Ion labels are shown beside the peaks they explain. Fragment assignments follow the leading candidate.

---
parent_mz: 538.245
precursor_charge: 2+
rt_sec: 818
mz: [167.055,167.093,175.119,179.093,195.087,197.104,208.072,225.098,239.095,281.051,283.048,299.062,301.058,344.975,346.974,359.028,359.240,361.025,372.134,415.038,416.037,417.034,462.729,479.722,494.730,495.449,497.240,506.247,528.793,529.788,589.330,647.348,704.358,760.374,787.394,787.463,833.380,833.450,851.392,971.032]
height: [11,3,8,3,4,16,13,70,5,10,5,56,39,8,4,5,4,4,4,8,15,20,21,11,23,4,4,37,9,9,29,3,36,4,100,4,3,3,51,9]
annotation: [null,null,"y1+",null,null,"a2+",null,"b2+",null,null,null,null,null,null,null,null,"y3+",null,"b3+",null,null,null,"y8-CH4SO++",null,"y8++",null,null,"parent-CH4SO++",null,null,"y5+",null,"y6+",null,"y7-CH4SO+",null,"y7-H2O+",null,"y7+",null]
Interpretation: SHM[Oxidation]DTELAR
Confidence: 0.99
Mods: oxidation on M3
Monoisotopic mass: 1074.4764 Da
Protein match: Uncharacterized protein (SS50377_17593, V6LPZ0)
Location: 190-198
Taxon: Spironucleus salmonicida
Residues the ladder does not order: T5-E6, L7-A8

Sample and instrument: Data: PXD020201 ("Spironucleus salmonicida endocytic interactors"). The sample was sourced from Spironucleus salmonicida. Native anti-HA co-immunoprecipitation from wild-type and HA-CHC transgenic S. salmonicida trophozoites without cross-linking; SDS-PAGE, Instant blue staining, in-gel trypsin digestion; label-free LC-MS/MS on Orbitrap Fusion Lumos; Scaffold spectral-count filtering. Proteins were cut into peptides with trypsin. Measurements were performed with Orbitrap Fusion Lumos as the instrument.